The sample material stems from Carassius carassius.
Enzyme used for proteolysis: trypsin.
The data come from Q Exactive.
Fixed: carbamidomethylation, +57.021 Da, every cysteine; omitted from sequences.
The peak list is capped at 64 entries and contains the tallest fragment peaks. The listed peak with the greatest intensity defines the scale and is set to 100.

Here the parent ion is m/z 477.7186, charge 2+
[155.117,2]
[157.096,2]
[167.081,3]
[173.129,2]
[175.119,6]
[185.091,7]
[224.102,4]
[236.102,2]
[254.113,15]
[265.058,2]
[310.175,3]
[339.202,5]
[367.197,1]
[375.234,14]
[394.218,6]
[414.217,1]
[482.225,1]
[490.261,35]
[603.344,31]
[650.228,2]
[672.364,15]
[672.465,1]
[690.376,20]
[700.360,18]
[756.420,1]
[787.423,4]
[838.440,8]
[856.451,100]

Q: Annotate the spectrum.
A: 175.12 (y1) | 375.23 (y3) | 490.26 (y4) | 603.34 (y5) | 690.38 (y6) | 787.42 (y7) | 394.22 (y7(2+)) | 265.06 (b2) | 672.36 (y6-H2O) | 167.08 (b2-H3PO4) | 254.11 (b3-H3PO4) | 367.20 (b4-H3PO4) | 482.23 (b5-H3PO4) | 157.10 (PS-CO internal) | 185.09 (PS internal)

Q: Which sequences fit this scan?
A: S(ph)PSIDSIR
Probability: 99%

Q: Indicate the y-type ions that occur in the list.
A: y1, y3, y4, y5, y6 and y7.

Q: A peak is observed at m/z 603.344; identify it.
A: The signal at m/z 603.344 is annotated y5: the last 5 residues (IDSIR), charge 1+.

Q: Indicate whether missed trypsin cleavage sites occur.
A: The peptide contains none.

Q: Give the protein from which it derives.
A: Armadillo repeat protein deleted in velo-cardio-facial syndrome homolog isoform X1 (LOC113049410, A0A6P6K5M0, Carassius auratus), residues 422 to 429 (other genes whose proteins hold it: 2).